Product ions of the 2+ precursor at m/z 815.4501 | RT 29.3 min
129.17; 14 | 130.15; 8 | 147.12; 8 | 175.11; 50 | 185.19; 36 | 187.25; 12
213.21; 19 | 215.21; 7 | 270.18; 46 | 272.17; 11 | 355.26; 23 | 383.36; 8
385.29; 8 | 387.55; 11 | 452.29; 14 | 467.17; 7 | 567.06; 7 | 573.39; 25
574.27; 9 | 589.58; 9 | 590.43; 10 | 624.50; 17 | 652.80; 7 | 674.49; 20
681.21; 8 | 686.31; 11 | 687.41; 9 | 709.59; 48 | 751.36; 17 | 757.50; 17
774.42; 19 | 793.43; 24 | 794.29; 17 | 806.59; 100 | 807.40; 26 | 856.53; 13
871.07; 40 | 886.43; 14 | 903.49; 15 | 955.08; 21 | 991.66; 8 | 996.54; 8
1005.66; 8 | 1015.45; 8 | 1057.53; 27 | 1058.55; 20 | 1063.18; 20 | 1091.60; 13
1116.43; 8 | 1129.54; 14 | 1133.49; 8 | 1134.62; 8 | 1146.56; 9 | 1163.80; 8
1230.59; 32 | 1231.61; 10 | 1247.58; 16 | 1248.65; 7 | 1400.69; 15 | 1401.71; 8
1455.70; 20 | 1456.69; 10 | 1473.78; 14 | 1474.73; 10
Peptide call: VIGITNEEAISTARR, probability 99%
Molecular formula: C68H120N22O24
Theoretical neutral mass: 1628.8846 Da
Precursor mass error: +0.7 ppm
Intensity explained: 59%
Bonds covered: 8 of 14
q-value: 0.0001
Observed mass: 1628.886 Da
Order not fixed by the main ion series: V1-I2, N6-E7, A9-I10, S11-R14
Assignments:
175.11	y1
590.43	y5
774.42	y7
903.49	y8
452.29	y8++
1146.56	y10
1247.58	y11
624.50	y11++
709.59	y13++
213.21	b2
270.18	b3
383.36	b4
856.53	b8
1455.70	b14
385.29	y3-NH3
573.39	y5-NH3
686.31	y6-NH3
886.43	y8-NH3
1015.45	y9-NH3
1129.54	y10-NH3
1230.59	y11-NH3
1400.69	y13-NH3
467.17	b5-NH3
185.19	a2
355.26	a4
806.59	precursor-H2O++
574.27	y5-NH3 iso1
1231.61	y11-NH3 iso1
1248.65	y11 iso1
1401.71	y13-NH3 iso1
1456.69	b14 iso1

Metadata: Enzymatic digestion was performed using trypsin. MS instrument: Orbitrap Fusion | fragmentation: HCD. Fragments were measured at unit resolution, so match them within 0.5 m/z.